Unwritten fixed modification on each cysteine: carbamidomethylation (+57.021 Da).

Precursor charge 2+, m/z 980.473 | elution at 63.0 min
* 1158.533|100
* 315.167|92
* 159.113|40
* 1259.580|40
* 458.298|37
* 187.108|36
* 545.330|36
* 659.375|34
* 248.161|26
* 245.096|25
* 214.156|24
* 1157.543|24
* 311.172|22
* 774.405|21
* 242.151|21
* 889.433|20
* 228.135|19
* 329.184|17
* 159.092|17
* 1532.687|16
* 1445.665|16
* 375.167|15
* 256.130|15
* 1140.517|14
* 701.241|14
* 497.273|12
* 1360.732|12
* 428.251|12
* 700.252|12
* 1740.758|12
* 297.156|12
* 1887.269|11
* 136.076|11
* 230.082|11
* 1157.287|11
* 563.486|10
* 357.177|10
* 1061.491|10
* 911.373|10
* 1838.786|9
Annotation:
159.09: imm(W)
159.11: a2
187.11: b2
214.16: int. QL-CO
228.14: int. VQ
242.15: int. QL
248.16: y2
256.13: int. TPG
297.16: b3-H2O
311.17: int. QLS-H2O
315.17: b3
329.18: int. QLS
375.17: int. SWT
428.25: b4
458.30: y4
497.27: b5-H2O
545.33: y5
659.38: y6
774.41: y7
889.43: y8
1140.52: y11-H2O
1158.53: y11
1259.58: y12
1445.67: y13
1532.69: y14
Potential peptides:
1) SVQLSWTPGDDN(deam)NSPITK (prob. 90%)
2) SVQLSWTPGDDNN(deam)SPITK (prob. 5%)
Modified residues: deamidation on N12
Monoisotopic mass: 1958.9222 Da
Measured neutral mass: 1958.931 Da

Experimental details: Organism of origin: Homo sapiens. Sample conditions: clinical group: histologically normal; time: adult; material: frontal cortex; extract: SDS-PAGE gel protein fractionation; method: gel fractionation, LTQ Orbitrap Elite; fraction: 06. The protein sample was treated with trypsin for digestion. The peptide ions were fragmented by HCD.